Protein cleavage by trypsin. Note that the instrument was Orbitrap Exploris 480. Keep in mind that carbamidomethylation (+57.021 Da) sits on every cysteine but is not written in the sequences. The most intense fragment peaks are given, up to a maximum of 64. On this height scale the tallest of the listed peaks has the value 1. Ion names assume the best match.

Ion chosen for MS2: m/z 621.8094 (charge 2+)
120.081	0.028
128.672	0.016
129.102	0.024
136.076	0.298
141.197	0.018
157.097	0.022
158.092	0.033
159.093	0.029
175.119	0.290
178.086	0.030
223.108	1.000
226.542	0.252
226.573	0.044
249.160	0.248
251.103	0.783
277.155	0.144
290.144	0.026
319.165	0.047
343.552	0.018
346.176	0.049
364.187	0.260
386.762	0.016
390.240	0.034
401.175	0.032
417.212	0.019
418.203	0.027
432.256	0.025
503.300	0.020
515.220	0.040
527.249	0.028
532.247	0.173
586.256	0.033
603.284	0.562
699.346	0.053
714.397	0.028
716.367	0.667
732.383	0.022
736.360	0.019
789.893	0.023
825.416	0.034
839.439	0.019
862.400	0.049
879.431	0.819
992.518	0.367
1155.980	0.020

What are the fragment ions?
136.076 immonium Y, 158.092 y1-NH3, 175.119 y1, 223.108 a2, 249.160 int(YL-CO), 251.103 b2, 277.155 int(YL), 290.144 y2, 346.176 b3-H2O, 364.187 b3, 390.240 int(LYL), 401.175 y3-NH3, 418.203 y3, 515.220 y4-NH3, 527.249 b4, 532.247 y4, 586.256 y5-NH3, 603.284 y5, 699.346 y6-NH3, 716.367 y6, 825.416 b7, 862.400 y7-NH3, 879.431 y7, 992.518 y8

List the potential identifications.
- SYLYLANQDR 99%

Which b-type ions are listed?
b2, b3, b4 and b7.

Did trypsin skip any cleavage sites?
None were missed.

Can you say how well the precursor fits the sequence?
Calc. m/z 621.8093, error +0.2 ppm.